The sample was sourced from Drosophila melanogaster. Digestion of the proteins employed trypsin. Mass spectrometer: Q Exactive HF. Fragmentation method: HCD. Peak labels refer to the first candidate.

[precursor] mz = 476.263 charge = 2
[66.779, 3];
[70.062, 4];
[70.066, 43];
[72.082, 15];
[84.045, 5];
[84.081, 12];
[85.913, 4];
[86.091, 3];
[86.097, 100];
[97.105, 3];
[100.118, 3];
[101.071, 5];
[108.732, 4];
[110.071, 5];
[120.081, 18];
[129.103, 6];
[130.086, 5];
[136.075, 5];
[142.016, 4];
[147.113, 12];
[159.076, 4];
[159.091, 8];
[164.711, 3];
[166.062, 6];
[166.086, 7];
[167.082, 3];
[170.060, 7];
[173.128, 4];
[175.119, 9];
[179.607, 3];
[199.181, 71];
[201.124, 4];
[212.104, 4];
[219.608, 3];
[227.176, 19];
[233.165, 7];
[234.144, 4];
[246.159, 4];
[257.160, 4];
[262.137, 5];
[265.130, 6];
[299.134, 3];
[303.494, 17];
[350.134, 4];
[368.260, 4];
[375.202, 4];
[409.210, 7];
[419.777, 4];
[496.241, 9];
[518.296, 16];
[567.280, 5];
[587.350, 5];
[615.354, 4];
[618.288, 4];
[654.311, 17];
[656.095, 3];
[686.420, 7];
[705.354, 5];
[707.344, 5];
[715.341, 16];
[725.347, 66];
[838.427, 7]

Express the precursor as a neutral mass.
In daltons, 950.511, from (m/z − 1.00728) × 2.

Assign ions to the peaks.
147.113 is y1; 409.210 is y3; 496.241 is y4; 567.280 is y5; 654.311 is y6; 725.347 is y7; 838.427 is y8; 227.176 is b2; 129.103 is y1-18; 130.086 is y1-17; 707.344 is y7-18; 199.181 is a2; 159.076 is int. AS; 350.134 is int. SFD; 84.081 is immonium K-17; 86.097 is immonium L/I; 120.081 is immonium F

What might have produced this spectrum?
LIASASFDK (confident, 99%)
Probably mixed in: KIEFPPPNEEAR (3+, m/z 476.25): 175.119 is y1; 246.159 is y2; 375.202 is y3; 518.296 is b4; 615.354 is b5; 618.288 is y5; 715.341 is y6